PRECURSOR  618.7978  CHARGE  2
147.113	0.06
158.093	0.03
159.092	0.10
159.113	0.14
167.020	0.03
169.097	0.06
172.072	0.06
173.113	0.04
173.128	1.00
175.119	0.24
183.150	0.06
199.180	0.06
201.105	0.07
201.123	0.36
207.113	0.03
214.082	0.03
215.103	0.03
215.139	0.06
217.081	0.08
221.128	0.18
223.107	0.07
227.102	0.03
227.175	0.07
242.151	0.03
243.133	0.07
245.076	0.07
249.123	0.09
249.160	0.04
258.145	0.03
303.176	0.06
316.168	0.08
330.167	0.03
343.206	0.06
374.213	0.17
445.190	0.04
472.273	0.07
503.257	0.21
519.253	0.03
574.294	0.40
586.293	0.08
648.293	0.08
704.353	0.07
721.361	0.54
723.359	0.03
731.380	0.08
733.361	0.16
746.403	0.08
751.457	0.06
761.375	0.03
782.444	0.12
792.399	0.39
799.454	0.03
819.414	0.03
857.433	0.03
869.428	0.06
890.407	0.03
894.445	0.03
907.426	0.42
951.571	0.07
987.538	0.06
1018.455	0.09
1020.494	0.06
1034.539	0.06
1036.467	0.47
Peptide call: SLEDAFAEAQR (confidence 99%)
Modifications: none | Formula: C52H81N15O20 | Theoretical neutral mass: 1235.5782 Da | Precursor mass error: +2.3 ppm | Explained intensity: 63% | Bond coverage: 9 of 10 | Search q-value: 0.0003 | Observed mass: 1235.581 Da
Fragment ions: y1 = 175.119 | y2 = 303.176 | y3 = 374.213 | y4 = 503.257 | y5 = 574.294 | y6 = 721.361 | y7 = 792.399 | y8 = 907.426 | y9 = 1036.467 | b2 = 201.123 | b3 = 330.167 | b4 = 445.190 | y1-NH3 = 158.093 | y8-NH3 = 890.407 | y9-H2O = 1018.455 | a2 = 173.128 | int. LE-CO = 215.139 | int. ED-CO = 217.081 | int. LE = 243.133 | int. ED = 245.076

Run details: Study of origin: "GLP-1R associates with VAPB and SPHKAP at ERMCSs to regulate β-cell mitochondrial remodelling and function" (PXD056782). This sample is of Rattus norvegicus origin. Anti-FLAG bead pull-down of SNAP/FLAG-hGLP-1R from INS-1 832/3 lysates; on-bead trypsin digestion in 1 M urea, C18 desalting; nano-LC on 75 cm C18 column, 90 min gradient; Q Exactive positive-mode DDA top-12 HCD. Recorded for this sample: material: beta cell line (insulinoma cells); extract: anti-FLAG co-immunoprecipitate, on-bead tryptic digest. Protease for the digest: trypsin. Precursors were fragmented using HCD; instrument: Q Exactive.